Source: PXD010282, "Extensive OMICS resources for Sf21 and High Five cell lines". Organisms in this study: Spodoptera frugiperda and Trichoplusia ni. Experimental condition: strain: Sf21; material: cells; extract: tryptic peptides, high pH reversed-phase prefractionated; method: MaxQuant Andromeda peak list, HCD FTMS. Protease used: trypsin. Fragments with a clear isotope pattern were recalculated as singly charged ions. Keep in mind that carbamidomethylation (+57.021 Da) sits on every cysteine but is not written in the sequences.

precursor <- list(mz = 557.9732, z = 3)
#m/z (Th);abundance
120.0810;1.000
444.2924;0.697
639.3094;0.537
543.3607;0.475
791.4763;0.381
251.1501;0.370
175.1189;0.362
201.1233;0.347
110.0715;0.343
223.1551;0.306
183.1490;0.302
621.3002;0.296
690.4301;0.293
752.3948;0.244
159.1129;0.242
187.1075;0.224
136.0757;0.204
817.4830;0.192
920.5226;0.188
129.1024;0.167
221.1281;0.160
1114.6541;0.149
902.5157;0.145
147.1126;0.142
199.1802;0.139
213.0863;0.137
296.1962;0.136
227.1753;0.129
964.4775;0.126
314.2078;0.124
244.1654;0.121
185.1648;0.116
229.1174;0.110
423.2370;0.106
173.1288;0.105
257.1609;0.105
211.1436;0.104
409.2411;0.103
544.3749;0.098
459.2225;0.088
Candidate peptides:
* HITASEIETFVGLVR - 99%
Mods: none; Molecular formula: C75H122N20O23; Monoisotopic mass: 1670.8992 Da; Residues the ladder does not order: H1-I2, T3-A4, S5-E6, G12-V14
Explained peaks: imm H (110.07); imm F (120.08); y1 (175.12); a2 (223.16); b2 (251.15); y2-NH3 (257.16); b4 (423.24); y4 (444.29); y5 (543.36); b6-H2O (621.30); b6 (639.31); y6 (690.43); b7 (752.39); y7 (791.48); y8-H2O (902.52); y8 (920.52); b9-H2O (964.48)